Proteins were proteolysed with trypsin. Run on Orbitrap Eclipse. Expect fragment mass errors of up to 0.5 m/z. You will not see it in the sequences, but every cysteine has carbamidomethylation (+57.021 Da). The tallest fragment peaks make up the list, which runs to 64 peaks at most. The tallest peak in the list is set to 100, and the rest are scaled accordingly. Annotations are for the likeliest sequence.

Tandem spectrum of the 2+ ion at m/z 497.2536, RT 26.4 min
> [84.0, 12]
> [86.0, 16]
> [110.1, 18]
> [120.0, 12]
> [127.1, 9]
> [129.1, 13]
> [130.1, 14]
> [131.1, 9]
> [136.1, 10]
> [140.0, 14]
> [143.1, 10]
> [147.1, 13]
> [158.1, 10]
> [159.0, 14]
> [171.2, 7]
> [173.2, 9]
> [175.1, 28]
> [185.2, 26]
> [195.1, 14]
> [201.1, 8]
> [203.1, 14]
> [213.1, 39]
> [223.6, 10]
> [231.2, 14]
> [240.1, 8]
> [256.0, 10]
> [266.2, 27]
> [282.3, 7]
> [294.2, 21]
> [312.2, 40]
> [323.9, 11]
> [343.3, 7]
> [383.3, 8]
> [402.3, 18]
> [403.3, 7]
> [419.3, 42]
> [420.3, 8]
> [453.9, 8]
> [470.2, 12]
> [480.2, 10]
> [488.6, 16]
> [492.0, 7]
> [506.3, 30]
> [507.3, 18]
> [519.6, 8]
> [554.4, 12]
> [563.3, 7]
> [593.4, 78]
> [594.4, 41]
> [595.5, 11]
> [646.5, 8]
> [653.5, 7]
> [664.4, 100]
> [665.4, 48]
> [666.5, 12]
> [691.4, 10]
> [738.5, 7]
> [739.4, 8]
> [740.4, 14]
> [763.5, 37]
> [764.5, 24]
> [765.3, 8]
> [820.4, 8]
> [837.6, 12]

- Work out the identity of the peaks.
  175.1 y1; 419.3 y3; 506.3 y4; 593.4 y5; 664.4 y6; 763.5 y7; 231.2 b2; 402.3 y3-17; 213.1 b2-18; 312.2 b3-18; 383.3 b4-18; 203.1 a2; 488.6 prec-18(2+); 120.0 imm. F; 420.3 y3 M+1; 665.4 y6 M+1; 764.5 y7 M+1

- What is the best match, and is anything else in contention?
  ETVASSPFR
Probability correct: 99%

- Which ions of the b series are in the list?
  b2.

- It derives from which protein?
  Phosphoglycerate kinase (PGKII, S8FB50), residues 138 to 146.